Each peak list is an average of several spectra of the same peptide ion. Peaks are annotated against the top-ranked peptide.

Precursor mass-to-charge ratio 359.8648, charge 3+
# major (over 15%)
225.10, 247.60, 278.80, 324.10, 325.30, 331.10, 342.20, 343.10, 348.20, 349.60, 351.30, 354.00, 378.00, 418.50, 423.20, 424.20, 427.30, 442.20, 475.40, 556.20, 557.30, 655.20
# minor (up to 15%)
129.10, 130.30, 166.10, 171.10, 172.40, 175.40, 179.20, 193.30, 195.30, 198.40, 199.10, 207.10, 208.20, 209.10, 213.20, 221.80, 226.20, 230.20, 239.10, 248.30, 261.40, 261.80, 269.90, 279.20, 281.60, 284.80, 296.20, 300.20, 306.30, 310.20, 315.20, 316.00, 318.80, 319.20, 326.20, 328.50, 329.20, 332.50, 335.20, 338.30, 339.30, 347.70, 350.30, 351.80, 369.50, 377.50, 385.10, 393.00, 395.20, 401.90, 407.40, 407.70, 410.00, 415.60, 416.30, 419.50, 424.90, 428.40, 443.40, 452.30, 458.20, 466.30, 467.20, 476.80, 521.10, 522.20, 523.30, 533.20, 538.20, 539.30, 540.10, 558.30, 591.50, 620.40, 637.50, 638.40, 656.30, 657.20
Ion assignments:
385.10,y3 +HTK
442.20,y4 +G
556.20,y5 +N
278.80,y5^2
655.20,y6 +V
427.30,y8^2 +VV
225.10,b2 +SH
324.10,b3 +V
423.20,b4 +V
522.20,b5 +V
261.80,b5^2
415.60,b8^2 +NGH
466.30,b9^2 +T
338.30,b7-H2O^2
354.00,precursor-H2O^3
557.30,y5 iso1
656.30,y6 iso1
Interpretation: SHVVVNGHTK
Probability correct: 0.99
PTMs: none; Share of listed intensity explained: 42%; Backbone bonds with an ion: 8 of 9

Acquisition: The sample material stems from Escherichia coli. MS2 fragmentation method: CID. Low-resolution MS/MS; allow 0.5 m/z on fragment masses.